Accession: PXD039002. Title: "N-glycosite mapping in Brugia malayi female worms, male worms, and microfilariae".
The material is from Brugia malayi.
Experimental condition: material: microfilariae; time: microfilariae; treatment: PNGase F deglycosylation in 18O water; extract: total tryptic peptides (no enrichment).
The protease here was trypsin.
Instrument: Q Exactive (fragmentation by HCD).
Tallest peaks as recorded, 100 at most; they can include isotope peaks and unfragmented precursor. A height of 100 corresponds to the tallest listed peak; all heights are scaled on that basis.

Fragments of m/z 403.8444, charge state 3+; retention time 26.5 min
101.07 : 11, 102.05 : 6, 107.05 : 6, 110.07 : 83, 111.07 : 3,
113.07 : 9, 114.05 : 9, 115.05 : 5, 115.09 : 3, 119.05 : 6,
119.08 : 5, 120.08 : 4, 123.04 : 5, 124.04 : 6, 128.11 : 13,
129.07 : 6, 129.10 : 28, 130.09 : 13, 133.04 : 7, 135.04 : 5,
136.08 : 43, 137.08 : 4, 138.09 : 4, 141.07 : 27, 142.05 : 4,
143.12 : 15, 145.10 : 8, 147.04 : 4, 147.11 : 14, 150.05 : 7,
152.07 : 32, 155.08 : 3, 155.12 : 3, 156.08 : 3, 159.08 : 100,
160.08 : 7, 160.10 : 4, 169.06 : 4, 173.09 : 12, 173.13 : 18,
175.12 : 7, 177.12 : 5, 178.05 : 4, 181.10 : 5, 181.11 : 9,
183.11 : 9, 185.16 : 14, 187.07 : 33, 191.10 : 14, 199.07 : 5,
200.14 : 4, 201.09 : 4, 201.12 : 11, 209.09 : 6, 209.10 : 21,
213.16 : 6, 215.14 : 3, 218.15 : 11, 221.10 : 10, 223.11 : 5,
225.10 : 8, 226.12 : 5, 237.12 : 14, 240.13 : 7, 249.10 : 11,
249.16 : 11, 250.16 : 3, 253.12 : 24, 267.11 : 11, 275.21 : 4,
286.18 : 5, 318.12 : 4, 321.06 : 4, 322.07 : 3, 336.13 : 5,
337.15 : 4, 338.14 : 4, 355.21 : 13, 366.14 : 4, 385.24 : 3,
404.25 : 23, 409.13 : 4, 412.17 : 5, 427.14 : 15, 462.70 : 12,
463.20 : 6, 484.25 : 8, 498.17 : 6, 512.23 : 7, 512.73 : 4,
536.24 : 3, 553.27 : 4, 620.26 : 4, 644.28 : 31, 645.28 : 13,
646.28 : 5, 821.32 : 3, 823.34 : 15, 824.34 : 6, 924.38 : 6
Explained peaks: no ion series assigned
Candidates: none found
Neutral mass: 1208.511 Da